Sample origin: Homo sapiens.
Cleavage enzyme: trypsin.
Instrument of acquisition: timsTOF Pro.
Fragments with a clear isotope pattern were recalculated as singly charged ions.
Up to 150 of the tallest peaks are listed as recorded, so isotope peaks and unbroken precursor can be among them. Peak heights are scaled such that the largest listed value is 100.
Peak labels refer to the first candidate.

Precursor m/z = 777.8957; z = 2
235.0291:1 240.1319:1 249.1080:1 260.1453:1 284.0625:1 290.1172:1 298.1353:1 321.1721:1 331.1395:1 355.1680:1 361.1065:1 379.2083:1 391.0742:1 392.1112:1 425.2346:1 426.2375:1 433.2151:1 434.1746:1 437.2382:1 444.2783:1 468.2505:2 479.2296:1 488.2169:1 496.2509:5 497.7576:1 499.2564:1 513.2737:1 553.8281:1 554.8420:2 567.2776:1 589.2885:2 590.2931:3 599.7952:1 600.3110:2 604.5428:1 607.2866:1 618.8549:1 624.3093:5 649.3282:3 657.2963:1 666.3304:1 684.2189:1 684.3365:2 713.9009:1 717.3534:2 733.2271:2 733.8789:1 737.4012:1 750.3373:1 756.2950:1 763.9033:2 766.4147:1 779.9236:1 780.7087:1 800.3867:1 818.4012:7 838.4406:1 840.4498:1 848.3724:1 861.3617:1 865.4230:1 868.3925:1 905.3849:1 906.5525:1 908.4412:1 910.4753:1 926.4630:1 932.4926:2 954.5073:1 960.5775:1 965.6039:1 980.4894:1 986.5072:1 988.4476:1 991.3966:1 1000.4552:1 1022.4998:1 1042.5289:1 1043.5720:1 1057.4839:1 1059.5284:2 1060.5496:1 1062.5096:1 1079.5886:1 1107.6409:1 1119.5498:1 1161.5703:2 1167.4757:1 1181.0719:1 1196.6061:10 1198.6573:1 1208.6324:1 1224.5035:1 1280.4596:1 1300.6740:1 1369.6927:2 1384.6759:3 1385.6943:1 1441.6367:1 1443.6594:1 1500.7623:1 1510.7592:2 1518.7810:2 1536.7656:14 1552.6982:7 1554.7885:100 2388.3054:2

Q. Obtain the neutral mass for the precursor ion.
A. 1553.777 Da, calculated as (m/z − 1.00728) × 2.

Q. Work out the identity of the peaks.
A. 240.1319 b3-H2O, 379.2083 internal HQI, 496.2509 b5, 589.2885 y5, 590.2931 y10-NH3^2, 607.2866 b6-NH3, 624.3093 b6, 649.3282 y11^2, 684.3365 y12-NH3^2, 717.3534 y6, 733.8789 y13-NH3^2, 737.4012 b7, 800.3867 y7-H2O, 818.4012 y7, 838.4406 b8, 1042.5289 y9-NH3, 1059.5284 y9, 1079.5886 b10, 1196.6061 y10, 1208.6324 b11, 1384.6759 y12, 1554.7885 prec

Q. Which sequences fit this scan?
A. {"AVSTHQITQLEGDR": "99%"}

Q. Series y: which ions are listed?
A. y5, y6, y7, y9, y10, y11 and y12.

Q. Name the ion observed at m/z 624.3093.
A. Ion: b6. m/z: 624.3093. Corresponds to the first 6 residues (AVSTHQ), charge 1+.